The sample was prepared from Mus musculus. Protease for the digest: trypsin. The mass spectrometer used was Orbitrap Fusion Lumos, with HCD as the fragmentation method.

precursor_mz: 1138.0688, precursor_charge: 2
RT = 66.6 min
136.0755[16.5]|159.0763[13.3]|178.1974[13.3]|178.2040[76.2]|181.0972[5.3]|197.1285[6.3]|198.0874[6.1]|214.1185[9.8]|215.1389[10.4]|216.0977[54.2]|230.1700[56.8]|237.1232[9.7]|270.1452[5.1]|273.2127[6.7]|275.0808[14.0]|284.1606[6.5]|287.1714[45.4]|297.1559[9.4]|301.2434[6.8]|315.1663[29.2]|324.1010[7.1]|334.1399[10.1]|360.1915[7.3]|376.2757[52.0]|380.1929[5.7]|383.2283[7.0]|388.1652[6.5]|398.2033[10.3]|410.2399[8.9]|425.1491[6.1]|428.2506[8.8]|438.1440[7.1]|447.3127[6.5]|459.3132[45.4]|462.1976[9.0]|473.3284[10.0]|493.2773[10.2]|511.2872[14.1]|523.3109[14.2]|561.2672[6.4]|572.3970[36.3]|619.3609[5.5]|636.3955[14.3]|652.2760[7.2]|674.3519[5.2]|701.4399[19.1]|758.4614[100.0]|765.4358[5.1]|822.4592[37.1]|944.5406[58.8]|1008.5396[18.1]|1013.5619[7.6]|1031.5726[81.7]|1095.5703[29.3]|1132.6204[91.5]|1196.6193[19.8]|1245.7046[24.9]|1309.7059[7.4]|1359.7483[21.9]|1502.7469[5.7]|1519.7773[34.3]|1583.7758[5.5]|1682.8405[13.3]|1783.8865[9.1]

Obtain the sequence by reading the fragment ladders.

A precursor at m/z 1138.0688 with charge 2+ means a neutral mass of 2274.123 Da.

With water plus a proton (19.018) as the starting point, the y ladder from the C-terminus reads:
y1 376.2757: +357.2579 = K(+229.16)
y2 523.3109: +147.0352 = M(+15.99)
y3 636.3955: +113.0846 = L/I
y4 765.4358: +129.0403 = E
y5 822.4592: +57.0234 = G
y6 1008.5396: +186.0804 = W
y7 1095.5703: +87.0307 = S
y8 1196.6193: +101.0490 = T
y9 1309.7059: +113.0866 = L/I
y11 1583.7758: +274.0699 = a gap (could be C(+57.02) + N, in either order)
MH+ minus the last y ion: 691.35 = a gap (residues unknown)

b-ion series, N-terminus onward, starting at 1.007 (a proton):
b2 159.0763: +158.0690 = a gap (could be A + S, or G + T, in either order)
b3 216.0977: +57.0214 = G
b4 315.1663: +99.0686 = V
b5 428.2506: +113.0843 = L/I

The complement of y 1583.7758 lies 264.11 from b 428.2506: a gap (could be T + Y, in either order)

These steps get as far as (158.0690 Da)GVL(264.11 Da)(274.0699 Da)LTSWGELM[Oxidation]K[TMT6plex], leaving the gaps open. Mass does not tell L from I, so L stands for either.

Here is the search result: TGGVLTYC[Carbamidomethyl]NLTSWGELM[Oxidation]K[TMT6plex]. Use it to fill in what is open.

The gap of 158.0690 is TG, calculated 158.069.
The gap of 264.11 is TY, calculated 264.111.
The gap of 274.0699 is C[Carbamidomethyl]N, calculated 274.074.
The whole peptide comes to 2274.123 Da, against 2274.123 measured.

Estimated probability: 99%
Ions assigned: y5-CH4SO 758.4614; y8-CH4SO 1132.6204; y7-CH4SO 1031.5726; y6-CH4SO 944.5406; cleaved tag 230.1700; b3 216.0977; y1 376.2757; a4 287.1714; y2-CH4SO 459.3132; y5 822.4592; y3-CH4SO 572.3970; y11-CH4SO 1519.7773; y7 1095.5703; b4 315.1663; y9-CH4SO 1245.7046; y10-CH4SO 1359.7483; y8 1196.6193; y4-CH4SO 701.4399; y6 1008.5396; Imm-Y 136.0755; y3 636.3955; y2 523.3109; b6-H2O 511.2872; b2 159.0763; y12-CH4SO 1682.8405; int(GGV) 214.1185; b4-H2O 297.1559; y13-CH4SO 1783.8865; b5-H2O 410.2399; b5 428.2506; y9 1309.7059; int(YC[Carbamidomethyl]N) 438.1440; int(C[Carbamidomethyl]NL) 388.1652; int(TYC[Carbamidomethyl]) 425.1491; b3-H2O 198.0874; y11 1583.7758; b7-H2O 674.3519; y4 765.4358